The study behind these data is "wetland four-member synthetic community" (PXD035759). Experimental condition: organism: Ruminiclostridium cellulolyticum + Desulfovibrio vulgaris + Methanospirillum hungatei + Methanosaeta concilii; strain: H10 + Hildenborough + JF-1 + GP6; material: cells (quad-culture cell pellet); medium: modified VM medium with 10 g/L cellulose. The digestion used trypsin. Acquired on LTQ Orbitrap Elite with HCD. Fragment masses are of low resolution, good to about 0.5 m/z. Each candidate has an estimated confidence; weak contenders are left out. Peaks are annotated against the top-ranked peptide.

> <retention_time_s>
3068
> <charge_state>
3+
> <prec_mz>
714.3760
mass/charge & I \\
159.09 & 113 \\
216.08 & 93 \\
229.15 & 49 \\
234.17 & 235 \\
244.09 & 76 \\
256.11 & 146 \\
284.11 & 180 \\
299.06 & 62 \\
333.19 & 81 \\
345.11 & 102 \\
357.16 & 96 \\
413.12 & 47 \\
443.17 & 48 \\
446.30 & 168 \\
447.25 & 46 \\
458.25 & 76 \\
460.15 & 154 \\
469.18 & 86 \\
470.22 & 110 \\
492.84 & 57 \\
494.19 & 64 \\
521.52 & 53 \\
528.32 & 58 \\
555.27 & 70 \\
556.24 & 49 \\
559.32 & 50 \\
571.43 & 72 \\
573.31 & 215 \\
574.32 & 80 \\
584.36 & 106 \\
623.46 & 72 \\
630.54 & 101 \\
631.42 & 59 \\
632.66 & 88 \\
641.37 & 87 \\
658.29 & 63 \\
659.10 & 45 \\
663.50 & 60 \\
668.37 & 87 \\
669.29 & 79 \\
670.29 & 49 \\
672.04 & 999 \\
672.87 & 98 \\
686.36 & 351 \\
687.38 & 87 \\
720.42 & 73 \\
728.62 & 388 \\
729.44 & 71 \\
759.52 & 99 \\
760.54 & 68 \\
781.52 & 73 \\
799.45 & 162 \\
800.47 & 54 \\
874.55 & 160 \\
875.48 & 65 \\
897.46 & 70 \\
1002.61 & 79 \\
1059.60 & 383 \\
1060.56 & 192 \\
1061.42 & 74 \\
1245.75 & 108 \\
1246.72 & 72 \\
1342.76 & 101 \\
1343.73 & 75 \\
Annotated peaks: imm. W 159.09, b2 229.15, y2 234.17, y3 333.19, y4 446.30, y4 isotope 447.25, y9-18^2+ 492.84, y10-18^2+ 521.52, b5-18 555.27, y5 559.32, b5 573.31, b5 isotope 574.32, y11^2+ 623.46, y6 630.54, b6-18 668.37, y12^2+ 672.04, b6 686.36, b6 isotope 687.38, y13^2+ 728.62, y7 759.52, b7-18 781.52, b7 799.45, b7 isotope 800.47, y8 874.55, y8 isotope 875.48, y9 1002.61, y10 1059.60, y10 isotope 1060.56, y11 1245.75, y11 isotope 1246.72, y12 1342.76, y12 isotope 1343.73
Proposed sequence: IDTNEILPWGQDEAILVSK (confidence 99%)
Elemental formula: C96H153N23O32 | Mass error: +0.5 ppm | Intensity explained: 65% | Backbone bonds with an ion: 14 of 18 | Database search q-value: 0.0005 | Taxon: Ruminiclostridium cellulolyticum | Observed mass: 2140.106 Da